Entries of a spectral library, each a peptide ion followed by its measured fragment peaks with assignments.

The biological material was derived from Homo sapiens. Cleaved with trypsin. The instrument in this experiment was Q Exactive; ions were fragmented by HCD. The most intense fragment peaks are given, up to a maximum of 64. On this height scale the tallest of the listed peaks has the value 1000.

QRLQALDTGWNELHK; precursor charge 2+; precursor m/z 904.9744
100.550 <60>
100.606 <77>
110.071 <483> = immonium H
129.102 <73> = y1-H2O
147.113 <77> = y1
156.077 <107>
159.092 <39> = immonium W
201.087 <48>
226.118 <50>
251.150 <70> = int LH
266.161 <216> = y2-H2O
268.140 <50> = b2-NH3
284.171 <435> = y2
285.168 <42> = b2
316.114 <178>
397.255 <98> = y3
526.305 <68> = b4
597.345 <34> = b5
606.291 <35>
640.339 <38> = y5
642.827 <45>
657.883 <43>
658.805 <35>
690.302 <61>
690.802 <153>
697.843 <44> = b12-H2O^2
698.336 <55> = b12-NH3^2
706.848 <112> = b12^2
710.428 <72> = b6
808.431 <44> = b7-NH3
809.415 <36>
817.922 <59>
823.411 <85> = b14-NH3^2
825.456 <366> = b7
831.920 <208> = b14^2
832.418 <285> = b14^2 iso1
840.924 <148>
841.426 <192>
883.445 <40> = y7
886.959 <47>
887.458 <144>
887.955 <194>
895.967 <448> = precursor-H2O^2
896.463 <1000> = precursor-NH3^2
926.504 <43> = b8
983.526 <60> = b9
984.487 <208> = y8
1099.521 <48> = y9
1169.606 <81> = b10
1266.631 <32> = b11-NH3
1283.642 <86> = b11
1314.755 <41>
1316.601 <54>
1379.602 <37>
1380.597 <86>
1384.696 <53> = a12
1394.683 <35> = b12-H2O
1395.671 <60> = b12-NH3
1412.690 <313> = b12
1497.781 <105> = a13
1507.763 <48> = b13-H2O
1508.752 <125> = b13-NH3
1524.780 <39> = y13
1525.775 <449> = b13
Match confidence: confident, 99%